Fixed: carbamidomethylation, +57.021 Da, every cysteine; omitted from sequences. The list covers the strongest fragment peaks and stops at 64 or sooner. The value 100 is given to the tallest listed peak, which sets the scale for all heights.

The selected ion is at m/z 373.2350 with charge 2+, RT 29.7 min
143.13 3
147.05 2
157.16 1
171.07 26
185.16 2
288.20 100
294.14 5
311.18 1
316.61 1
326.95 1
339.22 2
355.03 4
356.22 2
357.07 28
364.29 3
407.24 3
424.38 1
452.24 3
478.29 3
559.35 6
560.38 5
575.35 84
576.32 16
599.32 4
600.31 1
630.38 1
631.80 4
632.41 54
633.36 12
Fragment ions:
147.05 y1 +K
294.14 y2 +F
407.24 y3 +L
478.29 y4 +A
575.35 y5 +P
288.20 y5++
632.41 y6 +G
171.07 b2 +IG
339.22 b4 +PA
452.24 b5 +L
599.32 b6 +F
143.13 a2
364.29 precursor-H2O++
576.32 y5 M+1
600.31 b6 M+1
633.36 y6 M+1
Proposed peptides:
1. IGPALFK (prob. 0.99)
Elemental formula: C37H60N8O8
Monoisotopic mass: 744.4534 Da
Matched intensity: 85%
Bonds covered: 6 of 6
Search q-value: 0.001
Protein match: Uncharacterized membrane protein Rv0364 (Rv0364, P9WP09)
Protein's organism: Mycobacterium tuberculosis

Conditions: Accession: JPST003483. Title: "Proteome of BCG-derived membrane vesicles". The sample under study is from Mycobacterium tuberculosis variant bovis BCG. Conditions of this sample: strain: BCG; material: membrane vesicles; extract: SDS-PAGE in-gel tryptic digest. Peptides were generated by digestion with trypsin. Acquisition was done on LTQ Orbitrap Velos Pro. The fragment scans are low resolution (about ±0.5 m/z).